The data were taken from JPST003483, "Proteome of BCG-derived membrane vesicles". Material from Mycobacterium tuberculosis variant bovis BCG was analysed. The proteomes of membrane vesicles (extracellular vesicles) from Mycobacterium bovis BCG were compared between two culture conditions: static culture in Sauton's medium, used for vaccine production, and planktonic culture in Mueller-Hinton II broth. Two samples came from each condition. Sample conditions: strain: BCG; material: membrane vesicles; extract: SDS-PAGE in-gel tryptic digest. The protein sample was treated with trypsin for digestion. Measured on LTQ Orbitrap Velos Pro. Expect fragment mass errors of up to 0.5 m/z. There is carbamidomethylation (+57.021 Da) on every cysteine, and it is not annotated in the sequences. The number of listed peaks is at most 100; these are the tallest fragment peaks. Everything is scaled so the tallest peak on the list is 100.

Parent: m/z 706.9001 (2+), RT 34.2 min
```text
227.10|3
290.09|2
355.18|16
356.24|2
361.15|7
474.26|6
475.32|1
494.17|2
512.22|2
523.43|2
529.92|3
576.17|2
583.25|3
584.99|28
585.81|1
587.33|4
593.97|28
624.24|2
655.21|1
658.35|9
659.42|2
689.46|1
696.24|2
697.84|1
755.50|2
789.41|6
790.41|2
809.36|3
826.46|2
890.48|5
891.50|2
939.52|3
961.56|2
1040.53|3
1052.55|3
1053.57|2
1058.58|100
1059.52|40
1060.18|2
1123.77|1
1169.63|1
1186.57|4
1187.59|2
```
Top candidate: LLQPATMALIADR [confident]
PTMs: none
Precursor error: -0.1 ppm
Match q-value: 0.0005
Source protein: tRNA (guanine-N(7)-)-methyltransferase (trmB, P9WFY9)
Protein positions: 171-183
Organism: Mycobacterium tuberculosis
Measured neutral mass: 1411.786 Da
Fragment matches: 227.10 -> b2 | 290.09 -> y2 | 355.18 -> b3 | 356.24 -> b3 isotope | 361.15 -> y3 | 474.26 -> y4 | 475.32 -> y4 isotope | 529.92 -> y10²⁺ | 584.99 -> y11-H2O²⁺ | 587.33 -> y5 | 593.97 -> y11²⁺ | 624.24 -> b6 | 658.35 -> y6 | 659.42 -> y6 isotope | 789.41 -> y7 | 790.41 -> y7 isotope | 809.36 -> b8-NH3 | 826.46 -> b8 | 890.48 -> y8 | 891.50 -> y8 isotope | 939.52 -> b9 | 1040.53 -> y10-H2O | 1052.55 -> b10 | 1053.57 -> b10 isotope | 1058.58 -> y10 | 1059.52 -> y10 isotope | 1186.57 -> y11 | 1187.59 -> y11 isotope